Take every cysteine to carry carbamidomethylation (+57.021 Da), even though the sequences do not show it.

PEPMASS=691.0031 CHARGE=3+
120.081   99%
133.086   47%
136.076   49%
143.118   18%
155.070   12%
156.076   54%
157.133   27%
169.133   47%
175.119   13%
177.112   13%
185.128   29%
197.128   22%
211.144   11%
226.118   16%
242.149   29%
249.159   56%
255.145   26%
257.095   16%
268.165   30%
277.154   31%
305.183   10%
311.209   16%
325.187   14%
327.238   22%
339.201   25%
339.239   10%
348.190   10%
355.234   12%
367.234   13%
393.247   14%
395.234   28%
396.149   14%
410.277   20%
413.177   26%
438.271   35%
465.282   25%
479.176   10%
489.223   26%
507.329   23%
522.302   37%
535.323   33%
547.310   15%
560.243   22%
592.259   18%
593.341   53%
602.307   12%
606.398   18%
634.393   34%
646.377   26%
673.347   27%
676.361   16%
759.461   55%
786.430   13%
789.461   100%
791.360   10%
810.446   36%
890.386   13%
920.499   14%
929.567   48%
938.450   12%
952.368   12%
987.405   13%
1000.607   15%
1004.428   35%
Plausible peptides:
#1 IYAEDPSNNFMPVAGPLVH 0.99
Formula: C94H139N23O28S
Monoisotopic mass: 2069.9881 Da
Matched intensity: 50%
Backbone bonds with an ion: 12 of 18
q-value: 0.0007
Organism: Homo sapiens
Neutral mass: 2069.987 Da
Residues the ladder does not order: I1-Y2, E4-D5, P6-N8, P12-V13, P16-L17
Fragment annotation:
- y1, 156.08
- y2, 255.15
- y4, 465.28
- y5, 522.30
- y6, 593.34
- y8, 789.46
- y8²⁺, 395.23
- y9, 920.50
- b2, 277.15
- b3, 348.19
- b5, 592.26
- b8, 890.39
- b9, 1004.43
- b9-NH3, 987.41
- a2, 249.16
- internal AGP, 226.12
- internal PVA, 268.17
- internal PVAG, 325.19
- internal AGPL, 339.20
- internal GPLV, 367.23
- internal PSNN, 413.18
- internal YAED, 479.18
- internal PVAGPL, 535.32
- internal PSNNF, 560.24
- imm. F, 120.08
- imm. Y, 136.08

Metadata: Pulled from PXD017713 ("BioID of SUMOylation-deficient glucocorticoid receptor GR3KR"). Origin (species): Homo sapiens. Sample conditions: strain: Flp-In 293 T-REx; material: cells; genotype: BirA*-GR3KR SUMOylation-deficient glucocorticoid receptor (K277,293,703R), tetracycline-inducible; treatment: dexamethasone; time: 6 h; extract: Strep-Tactin biotin pull-down. Protease for the digest: trypsin. These are HCD spectra acquired on LTQ Orbitrap Elite.